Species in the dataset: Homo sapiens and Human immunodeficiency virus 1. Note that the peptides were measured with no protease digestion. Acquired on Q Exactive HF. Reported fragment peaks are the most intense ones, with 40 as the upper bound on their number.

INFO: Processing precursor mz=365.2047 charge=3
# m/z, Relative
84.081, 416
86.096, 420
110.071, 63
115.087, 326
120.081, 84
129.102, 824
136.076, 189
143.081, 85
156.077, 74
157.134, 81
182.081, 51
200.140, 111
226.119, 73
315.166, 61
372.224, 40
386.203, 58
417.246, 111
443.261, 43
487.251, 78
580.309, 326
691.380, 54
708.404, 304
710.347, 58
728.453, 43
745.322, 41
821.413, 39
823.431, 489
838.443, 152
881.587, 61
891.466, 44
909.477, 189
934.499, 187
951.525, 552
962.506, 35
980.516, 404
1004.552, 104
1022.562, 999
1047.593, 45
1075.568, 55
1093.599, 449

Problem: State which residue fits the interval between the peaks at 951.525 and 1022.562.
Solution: The match is alanine (A): gap 71.037, residue mass 71.037.

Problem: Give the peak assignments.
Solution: 417.246 -> y3 +REL; 580.309 -> y4 +Y; 708.404 -> y5 +K; 823.431 -> y6 +D; 951.525 -> y7 +K; 1022.562 -> y8 +A; 143.081 -> b2 +AA; 386.203 -> b4 +KD; 962.506 -> b8; 691.380 -> y5-17; 934.499 -> y7-17; 1004.552 -> y8-18; 115.087 -> a2; 1093.599 -> prec; 200.140 -> int AK; 315.166 -> int AKD; 372.224 -> int KDK; 443.261 -> int AKDK; 84.081 -> K-17 immonium; 86.096 -> L/I immonium; 136.076 -> Y immonium

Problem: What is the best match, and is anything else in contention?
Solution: AAKDKYREL
Confidence: very high
Lower-ranked matches: -

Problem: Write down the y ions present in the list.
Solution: y3, y4, y5, y6, y7 and y8.

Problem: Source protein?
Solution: Leucine--tRNA ligase, cytoplasmic (LARS1, Q9P2J5, Homo sapiens), residues 830 to 838.

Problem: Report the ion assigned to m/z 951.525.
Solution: m/z 951.525 is due to y7, that is, the last 7 residues (KDKYREL), charge 1+.